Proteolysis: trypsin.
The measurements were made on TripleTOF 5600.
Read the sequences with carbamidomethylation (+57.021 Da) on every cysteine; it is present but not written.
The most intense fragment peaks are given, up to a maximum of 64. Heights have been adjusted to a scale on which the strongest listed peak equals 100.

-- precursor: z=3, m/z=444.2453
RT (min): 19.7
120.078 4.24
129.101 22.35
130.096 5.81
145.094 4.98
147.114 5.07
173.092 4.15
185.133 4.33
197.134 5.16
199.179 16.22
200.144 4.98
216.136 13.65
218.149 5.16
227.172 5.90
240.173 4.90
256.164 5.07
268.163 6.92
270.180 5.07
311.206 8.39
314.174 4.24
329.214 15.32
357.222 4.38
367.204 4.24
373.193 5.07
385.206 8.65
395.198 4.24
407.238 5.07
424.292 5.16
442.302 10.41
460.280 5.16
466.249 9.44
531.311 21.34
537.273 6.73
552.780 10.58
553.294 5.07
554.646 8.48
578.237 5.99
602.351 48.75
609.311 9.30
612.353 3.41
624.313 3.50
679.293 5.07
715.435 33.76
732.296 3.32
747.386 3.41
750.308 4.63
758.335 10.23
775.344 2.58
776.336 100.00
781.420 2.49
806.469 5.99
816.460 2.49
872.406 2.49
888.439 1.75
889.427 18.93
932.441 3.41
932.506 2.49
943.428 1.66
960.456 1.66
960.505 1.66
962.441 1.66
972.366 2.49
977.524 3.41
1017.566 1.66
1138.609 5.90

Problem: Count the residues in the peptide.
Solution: Residue count: 11.

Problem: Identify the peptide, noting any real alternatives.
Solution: ILSKLPTNECR
P(correct): 0.99
Close rivals: none found

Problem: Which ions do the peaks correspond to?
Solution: 199.179 is a2+, 227.172 is b2+, 424.292 is b4-H2O+, 442.302 is b4+, 552.780 is y9++, 578.237 is y4+, 609.311 is y10++, 679.293 is y5+, 758.335 is y6-H2O+, 776.336 is y6+, 872.406 is y7-NH3+, 889.427 is y7+, 1138.609 is b10-H2O+